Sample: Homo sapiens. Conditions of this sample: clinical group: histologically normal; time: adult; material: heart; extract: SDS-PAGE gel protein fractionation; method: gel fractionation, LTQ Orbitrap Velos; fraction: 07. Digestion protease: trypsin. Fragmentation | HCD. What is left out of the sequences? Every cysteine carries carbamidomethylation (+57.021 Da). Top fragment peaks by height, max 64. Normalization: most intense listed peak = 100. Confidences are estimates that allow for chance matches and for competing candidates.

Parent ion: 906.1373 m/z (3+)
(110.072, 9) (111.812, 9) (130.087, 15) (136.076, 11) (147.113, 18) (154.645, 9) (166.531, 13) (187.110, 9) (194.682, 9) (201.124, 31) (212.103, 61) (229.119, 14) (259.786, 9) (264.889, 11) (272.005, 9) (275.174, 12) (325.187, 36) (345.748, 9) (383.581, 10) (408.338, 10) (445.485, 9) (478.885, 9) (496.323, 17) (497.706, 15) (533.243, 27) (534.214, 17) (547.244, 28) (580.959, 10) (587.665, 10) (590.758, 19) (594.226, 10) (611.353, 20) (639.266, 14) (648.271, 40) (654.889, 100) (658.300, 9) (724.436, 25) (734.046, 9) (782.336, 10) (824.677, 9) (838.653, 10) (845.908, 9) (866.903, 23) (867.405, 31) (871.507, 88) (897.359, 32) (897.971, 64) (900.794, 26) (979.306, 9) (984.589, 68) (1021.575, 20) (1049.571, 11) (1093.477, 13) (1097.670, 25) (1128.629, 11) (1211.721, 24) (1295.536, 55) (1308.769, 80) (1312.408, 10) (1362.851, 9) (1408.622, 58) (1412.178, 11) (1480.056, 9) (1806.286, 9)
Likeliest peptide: (carb)-DIQNMHDPVSDLPNLLFLDHVLK
How sure: 0.99
Alternatives: none in contention
Modified residues: carbamylation on the N-terminus
Mass error: +7.7 ppm
Explained intensity: 68%
Protein: Nebulette (NEBL, O76041)
Protein positions: 272-294
Species: Homo sapiens
Residues whose order the peaks leave open: D1-D7, H20-L22
Ion assignments: 654.89: y11²⁺, 871.51: y7, 1308.77: y11, 984.59: y8, 212.10: internal PN, 1408.62: b12, 1295.54: b11, 648.27: b11²⁺, 325.19: internal LPN, 897.36: b7, 867.41: b15²⁺ iso1, 201.12: internal DL-CO, 547.24: b9²⁺, 1097.67: y9, 724.44: y6, 1211.72: y10, 866.90: b15²⁺, 611.35: y5, 590.76: b10²⁺, 147.11: y1, 496.32: y4, 497.71: b8²⁺, 130.09: y1-NH3, 639.27: b11-H2O²⁺, 229.12: internal DL, 1093.48: b9, 187.11: internal VS, 110.07: immonium H